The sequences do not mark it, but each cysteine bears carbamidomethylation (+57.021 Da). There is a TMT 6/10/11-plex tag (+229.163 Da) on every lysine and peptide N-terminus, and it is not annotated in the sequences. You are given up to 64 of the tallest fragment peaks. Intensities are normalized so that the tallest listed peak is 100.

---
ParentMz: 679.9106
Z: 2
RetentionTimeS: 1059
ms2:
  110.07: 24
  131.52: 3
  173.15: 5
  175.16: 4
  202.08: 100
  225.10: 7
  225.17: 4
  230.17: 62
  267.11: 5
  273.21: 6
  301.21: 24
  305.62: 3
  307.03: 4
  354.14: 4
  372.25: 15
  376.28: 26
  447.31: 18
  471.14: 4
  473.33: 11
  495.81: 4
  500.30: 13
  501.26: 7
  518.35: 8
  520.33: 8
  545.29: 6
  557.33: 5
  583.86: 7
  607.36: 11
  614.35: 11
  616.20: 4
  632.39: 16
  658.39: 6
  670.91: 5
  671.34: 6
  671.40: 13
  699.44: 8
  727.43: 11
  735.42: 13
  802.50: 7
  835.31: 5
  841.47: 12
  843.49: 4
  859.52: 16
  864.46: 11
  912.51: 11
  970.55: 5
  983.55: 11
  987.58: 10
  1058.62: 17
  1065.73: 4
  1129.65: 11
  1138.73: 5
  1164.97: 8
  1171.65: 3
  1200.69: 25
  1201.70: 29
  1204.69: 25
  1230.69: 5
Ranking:
  AAQGGINAAK: secure
Precursor error: -1.2 ppm
Explained intensity: 46%
Cleavages seen: 9 of 9
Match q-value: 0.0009
Precursor neutral mass: 1357.807 Da
Cleavage: one end was not made by the enzyme
Order not fixed by the main ion series: none
Explained peaks: 230.17 = intact tag; 273.21 = a1+; 301.21 = b1+; 372.25 = b2+; 376.28 = y1+; 447.31 = y2+; 500.30 = b3+; 518.35 = y3+; 557.33 = b4+; 614.35 = b5+; 632.39 = y4+; 670.91 = prec-H2O++; 671.40 = prec-NH3++; 699.44 = a6+; 727.43 = b6+; 802.50 = y6+; 841.47 = b7+; 859.52 = y7+; 912.51 = b8+; 970.55 = y8-NH3+; 983.55 = b9+; 987.58 = y8+; 1058.62 = y9+

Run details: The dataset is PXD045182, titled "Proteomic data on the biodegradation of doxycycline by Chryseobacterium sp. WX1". The sample originates from Chryseobacterium sp. P567. Sample conditions: strain: WX1; material: cells; time: 24 h; medium: doxycycline degradation medium. Digestion was done with trypsin. Instrument: Orbitrap Exploris 480, HCD.